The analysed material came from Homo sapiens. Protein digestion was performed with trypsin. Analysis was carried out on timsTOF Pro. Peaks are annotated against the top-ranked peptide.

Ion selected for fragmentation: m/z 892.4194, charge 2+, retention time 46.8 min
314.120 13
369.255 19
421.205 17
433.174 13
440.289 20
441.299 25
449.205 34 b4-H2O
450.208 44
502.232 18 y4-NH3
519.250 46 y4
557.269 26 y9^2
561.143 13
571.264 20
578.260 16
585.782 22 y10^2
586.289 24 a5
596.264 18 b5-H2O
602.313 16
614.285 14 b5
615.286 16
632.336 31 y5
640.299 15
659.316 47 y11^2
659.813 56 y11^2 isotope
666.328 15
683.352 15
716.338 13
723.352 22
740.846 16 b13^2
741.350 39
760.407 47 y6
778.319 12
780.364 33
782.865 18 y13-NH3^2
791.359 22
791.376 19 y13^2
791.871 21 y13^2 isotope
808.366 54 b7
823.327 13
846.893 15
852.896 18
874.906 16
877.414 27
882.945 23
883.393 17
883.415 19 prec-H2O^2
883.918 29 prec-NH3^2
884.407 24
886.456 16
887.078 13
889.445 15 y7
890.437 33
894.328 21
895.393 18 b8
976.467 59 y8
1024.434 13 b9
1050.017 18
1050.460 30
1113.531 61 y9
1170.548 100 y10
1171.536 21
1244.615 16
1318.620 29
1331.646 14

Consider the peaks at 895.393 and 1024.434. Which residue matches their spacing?
That is a gap of 129.041, so it matches glutamate (E) (residue mass 129.043).

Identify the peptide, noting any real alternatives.
TTTYFGHSEQISQER (99%)

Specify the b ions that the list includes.
b5, b7, b8, b9 and b13.

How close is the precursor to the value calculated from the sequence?
Taking 892.4159 as the calculated m/z, the error equals +3.9 ppm.